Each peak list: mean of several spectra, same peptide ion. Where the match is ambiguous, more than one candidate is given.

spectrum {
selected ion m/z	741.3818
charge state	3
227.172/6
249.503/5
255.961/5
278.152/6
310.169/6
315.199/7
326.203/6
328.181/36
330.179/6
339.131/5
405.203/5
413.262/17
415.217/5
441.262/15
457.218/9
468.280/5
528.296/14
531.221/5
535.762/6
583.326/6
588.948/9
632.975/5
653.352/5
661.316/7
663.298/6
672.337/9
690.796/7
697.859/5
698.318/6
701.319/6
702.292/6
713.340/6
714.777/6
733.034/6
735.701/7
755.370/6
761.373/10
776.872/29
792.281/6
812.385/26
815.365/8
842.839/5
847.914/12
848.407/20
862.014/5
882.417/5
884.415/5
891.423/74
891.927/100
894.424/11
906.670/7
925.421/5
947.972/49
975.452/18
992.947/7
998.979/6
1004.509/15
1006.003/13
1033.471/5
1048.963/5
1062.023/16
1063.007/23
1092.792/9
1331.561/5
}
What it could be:
  VDIISAAC(cam)RPC(cam)GTVELVFSK | 0.90
Molecular formula: C96H160N26O30S2; Calculated monoisotopic mass: 2221.1235 Da; Cleavages seen: 9 of 19; Order not fixed by the main ion series: C8-T13, V14-E15, L16-K20
Ions assigned: 227.172 [internal-II] | 310.169 [b3-H2O+] | 328.181 [b3+] | 413.262 [a4+] | 441.262 [b4+] | 528.296 [b5+] | 701.319 [b13++] | 735.701 [p-NH3+++] | 776.872 [y13++] | 812.385 [y14++] | 815.365 [b15++] | 847.914 [y15++] | 848.407 [y15++ isotope] | 882.417 [y16-H2O++] | 891.423 [y16++] | 891.927 [y16++ isotope] | 947.972 [y17++] | 1004.509 [y18++] | 1062.023 [y19++]

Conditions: Organism: Zea mays. MS2 fragmentation method: CID.